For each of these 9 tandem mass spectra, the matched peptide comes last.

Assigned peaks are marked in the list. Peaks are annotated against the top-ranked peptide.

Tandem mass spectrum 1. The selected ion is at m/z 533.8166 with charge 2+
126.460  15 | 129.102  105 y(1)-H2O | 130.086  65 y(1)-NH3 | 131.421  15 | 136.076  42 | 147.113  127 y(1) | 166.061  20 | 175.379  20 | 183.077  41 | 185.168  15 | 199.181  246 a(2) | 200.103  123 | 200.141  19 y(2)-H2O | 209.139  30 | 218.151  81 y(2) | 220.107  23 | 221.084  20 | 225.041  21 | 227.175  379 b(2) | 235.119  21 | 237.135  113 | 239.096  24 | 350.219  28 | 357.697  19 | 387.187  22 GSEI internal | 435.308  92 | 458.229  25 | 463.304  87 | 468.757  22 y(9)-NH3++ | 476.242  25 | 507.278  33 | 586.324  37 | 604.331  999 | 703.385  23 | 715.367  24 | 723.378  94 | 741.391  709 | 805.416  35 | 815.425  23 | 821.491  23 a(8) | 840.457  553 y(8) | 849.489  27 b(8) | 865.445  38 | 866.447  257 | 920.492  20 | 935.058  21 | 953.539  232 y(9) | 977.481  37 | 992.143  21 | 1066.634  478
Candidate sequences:
- LIHGSEIVAK: 0.95

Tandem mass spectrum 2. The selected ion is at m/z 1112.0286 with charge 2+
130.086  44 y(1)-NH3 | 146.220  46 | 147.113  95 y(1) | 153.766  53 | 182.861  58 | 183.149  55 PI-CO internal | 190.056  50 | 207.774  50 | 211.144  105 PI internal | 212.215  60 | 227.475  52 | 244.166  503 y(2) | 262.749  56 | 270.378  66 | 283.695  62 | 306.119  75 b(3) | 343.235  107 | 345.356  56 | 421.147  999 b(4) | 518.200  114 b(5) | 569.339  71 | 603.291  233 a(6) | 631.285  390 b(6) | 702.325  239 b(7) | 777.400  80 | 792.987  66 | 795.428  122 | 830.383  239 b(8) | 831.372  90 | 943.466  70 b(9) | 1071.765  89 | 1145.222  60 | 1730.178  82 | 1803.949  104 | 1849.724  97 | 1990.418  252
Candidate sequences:
- (pyro)-QGHDPIAQLQNNFSDMSIPK: 0.90

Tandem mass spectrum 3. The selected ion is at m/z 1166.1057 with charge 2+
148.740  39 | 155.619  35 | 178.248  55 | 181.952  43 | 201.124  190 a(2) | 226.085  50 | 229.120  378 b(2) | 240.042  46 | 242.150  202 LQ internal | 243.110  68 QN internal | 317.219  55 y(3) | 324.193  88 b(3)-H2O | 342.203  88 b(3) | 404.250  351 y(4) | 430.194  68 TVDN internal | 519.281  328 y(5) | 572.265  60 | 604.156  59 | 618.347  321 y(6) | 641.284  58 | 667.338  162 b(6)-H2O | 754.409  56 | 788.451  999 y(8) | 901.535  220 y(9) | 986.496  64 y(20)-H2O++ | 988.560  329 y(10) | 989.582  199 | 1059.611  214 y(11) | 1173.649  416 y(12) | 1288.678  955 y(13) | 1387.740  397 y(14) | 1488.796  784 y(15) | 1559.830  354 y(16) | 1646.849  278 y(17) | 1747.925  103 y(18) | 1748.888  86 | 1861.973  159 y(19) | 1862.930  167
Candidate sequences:
- EVLQNTSATVDNASIGLVDSGLK: 0.99

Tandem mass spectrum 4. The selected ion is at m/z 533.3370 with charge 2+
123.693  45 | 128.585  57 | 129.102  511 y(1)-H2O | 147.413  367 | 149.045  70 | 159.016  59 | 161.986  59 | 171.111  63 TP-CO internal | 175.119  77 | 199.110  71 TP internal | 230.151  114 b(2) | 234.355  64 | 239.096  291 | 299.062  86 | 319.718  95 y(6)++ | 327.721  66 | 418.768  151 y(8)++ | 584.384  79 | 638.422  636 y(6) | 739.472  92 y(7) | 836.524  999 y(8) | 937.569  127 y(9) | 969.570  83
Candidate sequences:
- KTPTPPVVVK: 0.90

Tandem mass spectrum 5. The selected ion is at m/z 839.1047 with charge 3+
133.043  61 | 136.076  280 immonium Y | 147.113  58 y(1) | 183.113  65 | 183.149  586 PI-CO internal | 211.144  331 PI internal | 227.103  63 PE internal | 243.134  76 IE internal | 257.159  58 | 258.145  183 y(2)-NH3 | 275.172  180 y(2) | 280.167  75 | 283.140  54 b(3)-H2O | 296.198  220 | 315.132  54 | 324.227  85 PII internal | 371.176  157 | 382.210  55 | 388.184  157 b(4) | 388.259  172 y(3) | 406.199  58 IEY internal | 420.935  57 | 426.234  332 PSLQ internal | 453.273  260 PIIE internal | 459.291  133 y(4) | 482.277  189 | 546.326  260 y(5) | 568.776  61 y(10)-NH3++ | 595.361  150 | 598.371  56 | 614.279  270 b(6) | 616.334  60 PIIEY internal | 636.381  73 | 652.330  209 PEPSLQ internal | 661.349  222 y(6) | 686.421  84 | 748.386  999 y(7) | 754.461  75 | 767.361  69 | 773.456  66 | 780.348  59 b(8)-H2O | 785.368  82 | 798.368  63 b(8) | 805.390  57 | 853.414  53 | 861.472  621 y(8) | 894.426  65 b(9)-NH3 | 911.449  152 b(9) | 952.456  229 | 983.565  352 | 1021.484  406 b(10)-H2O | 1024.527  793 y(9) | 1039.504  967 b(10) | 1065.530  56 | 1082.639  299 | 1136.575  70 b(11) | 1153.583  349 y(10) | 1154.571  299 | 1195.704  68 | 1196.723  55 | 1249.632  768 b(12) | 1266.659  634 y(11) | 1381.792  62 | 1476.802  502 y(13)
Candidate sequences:
- VSNSPEPSLQPIIEYLSDSALQK: 0.99

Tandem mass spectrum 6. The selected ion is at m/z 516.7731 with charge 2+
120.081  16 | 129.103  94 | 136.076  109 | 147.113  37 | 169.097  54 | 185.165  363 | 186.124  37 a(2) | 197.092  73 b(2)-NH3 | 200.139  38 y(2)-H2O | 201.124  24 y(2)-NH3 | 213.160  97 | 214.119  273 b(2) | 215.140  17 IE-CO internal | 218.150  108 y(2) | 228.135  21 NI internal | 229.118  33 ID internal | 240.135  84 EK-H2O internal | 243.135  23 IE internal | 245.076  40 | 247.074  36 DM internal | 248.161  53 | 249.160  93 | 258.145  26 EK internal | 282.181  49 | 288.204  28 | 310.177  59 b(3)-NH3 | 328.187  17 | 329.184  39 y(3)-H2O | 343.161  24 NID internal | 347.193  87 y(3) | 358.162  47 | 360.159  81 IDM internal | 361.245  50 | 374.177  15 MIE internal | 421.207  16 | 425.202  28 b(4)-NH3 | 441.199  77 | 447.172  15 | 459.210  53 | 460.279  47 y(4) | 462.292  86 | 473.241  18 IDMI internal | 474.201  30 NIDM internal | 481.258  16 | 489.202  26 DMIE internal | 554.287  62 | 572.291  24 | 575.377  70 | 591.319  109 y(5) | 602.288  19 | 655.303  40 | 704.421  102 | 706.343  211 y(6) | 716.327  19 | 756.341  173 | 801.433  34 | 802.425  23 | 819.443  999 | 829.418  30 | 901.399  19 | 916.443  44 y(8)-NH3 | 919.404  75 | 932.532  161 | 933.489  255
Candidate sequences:
- VNIDMIEKA: 0.99

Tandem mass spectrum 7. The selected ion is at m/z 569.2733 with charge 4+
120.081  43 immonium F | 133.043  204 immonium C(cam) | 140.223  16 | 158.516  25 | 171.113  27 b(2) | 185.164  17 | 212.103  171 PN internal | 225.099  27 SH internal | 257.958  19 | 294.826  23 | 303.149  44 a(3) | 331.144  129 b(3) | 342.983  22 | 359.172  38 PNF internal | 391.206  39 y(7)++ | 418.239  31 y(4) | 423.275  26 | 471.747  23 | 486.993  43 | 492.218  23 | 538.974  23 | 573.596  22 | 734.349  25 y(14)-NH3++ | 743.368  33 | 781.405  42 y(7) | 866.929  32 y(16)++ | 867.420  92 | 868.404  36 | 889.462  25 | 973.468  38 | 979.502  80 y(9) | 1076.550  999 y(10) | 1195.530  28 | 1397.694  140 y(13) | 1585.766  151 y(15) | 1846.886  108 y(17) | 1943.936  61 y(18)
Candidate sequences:
- LGC(cam)PNFTSPSHPPTPHEGVSR: 0.99

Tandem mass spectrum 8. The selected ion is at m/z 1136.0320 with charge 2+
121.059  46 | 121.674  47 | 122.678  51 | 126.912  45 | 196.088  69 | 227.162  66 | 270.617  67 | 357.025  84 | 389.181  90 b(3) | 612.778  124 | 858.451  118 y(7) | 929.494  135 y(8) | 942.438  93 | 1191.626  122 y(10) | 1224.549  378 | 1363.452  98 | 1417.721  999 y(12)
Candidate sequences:
- TWTFC(cam)GTPEYVAPEVIMNR: 0.90

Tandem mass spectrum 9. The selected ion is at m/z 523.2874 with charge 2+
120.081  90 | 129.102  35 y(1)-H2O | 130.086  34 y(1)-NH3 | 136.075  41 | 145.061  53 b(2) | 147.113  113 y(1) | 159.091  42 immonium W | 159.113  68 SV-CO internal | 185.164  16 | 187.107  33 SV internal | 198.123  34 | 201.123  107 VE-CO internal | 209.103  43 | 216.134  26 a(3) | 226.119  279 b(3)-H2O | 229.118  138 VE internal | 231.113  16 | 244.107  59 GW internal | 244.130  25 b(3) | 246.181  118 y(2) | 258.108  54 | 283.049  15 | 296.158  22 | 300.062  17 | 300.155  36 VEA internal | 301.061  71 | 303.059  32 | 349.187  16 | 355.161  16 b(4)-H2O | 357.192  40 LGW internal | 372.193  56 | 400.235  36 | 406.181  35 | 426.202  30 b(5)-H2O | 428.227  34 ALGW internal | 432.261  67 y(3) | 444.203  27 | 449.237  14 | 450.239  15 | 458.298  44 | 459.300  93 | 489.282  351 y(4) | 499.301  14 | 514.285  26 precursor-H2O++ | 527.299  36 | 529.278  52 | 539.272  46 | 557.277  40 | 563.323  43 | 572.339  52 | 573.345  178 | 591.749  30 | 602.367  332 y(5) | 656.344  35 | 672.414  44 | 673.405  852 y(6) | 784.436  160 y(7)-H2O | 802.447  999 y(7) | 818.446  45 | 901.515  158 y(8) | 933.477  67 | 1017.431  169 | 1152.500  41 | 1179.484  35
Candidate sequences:
- GSVEALGWVK: 0.99

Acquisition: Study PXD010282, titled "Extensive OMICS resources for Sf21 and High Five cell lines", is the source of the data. Organisms in this study: Spodoptera frugiperda and Trichoplusia ni. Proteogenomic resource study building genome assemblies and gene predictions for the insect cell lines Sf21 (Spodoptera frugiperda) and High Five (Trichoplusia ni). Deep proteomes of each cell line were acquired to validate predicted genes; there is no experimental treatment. Digestion of the proteins employed trypsin. Fragments with a clear isotope pattern were recalculated as singly charged ions.